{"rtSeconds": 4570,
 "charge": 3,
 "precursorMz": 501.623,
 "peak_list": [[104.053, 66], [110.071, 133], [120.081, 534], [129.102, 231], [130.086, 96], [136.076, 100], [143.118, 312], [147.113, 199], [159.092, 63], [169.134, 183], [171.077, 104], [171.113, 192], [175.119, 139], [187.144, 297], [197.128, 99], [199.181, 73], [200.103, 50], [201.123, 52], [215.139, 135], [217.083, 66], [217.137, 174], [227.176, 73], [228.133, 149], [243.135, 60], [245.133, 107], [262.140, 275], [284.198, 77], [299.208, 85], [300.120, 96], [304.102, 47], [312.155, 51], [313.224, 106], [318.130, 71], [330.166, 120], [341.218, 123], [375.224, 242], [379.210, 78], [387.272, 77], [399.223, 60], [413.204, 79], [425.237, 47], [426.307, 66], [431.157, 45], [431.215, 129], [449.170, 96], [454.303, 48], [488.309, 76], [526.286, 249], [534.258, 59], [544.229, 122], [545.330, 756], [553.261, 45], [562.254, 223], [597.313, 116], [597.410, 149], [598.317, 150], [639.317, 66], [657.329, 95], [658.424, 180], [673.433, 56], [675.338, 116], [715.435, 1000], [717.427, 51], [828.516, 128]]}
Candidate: IMTSELLGLGLLDK - leaning; or LMTSELLGLGLLDK - doubtful
Interpreted peaks (top candidate): {"147.113": "y1", "262.140": "y2", "375.224": "y3", "488.309": "y4", "545.330": "y5", "715.435": "y7", "828.516": "y8", "245.133": "b2", "562.254": "b5", "675.338": "b6", "129.102": "y1-H2O", "130.086": "y1-NH3", "657.329": "b6-H2O", "217.137": "a2", "534.258": "a5", "228.133": "int. GLG", "284.198": "int. LLG", "300.120": "int. TSE-H2O", "312.155": "int. SEL-H2O", "318.130": "int. TSE", "330.166": "int. SEL", "341.218": "int. LGLG", "399.223": "int. GLLD", "431.215": "int. TSEL", "449.170": "int. MTSE", "104.053": "imm. M"}

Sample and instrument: This one is from Maribacter sp. MAR_2009_72. Conditions of this sample: strain: MAR_2009_72 (DSM 29384); material: cells; medium: HaHa_100V with 0.3 g/L casamino acids; treatment: galactose; dose: 2 g/L; time: harvest at OD600 0.25. The proteins underwent trypsin digestion. Spectra from Q Exactive HF, fragmentation method HCD.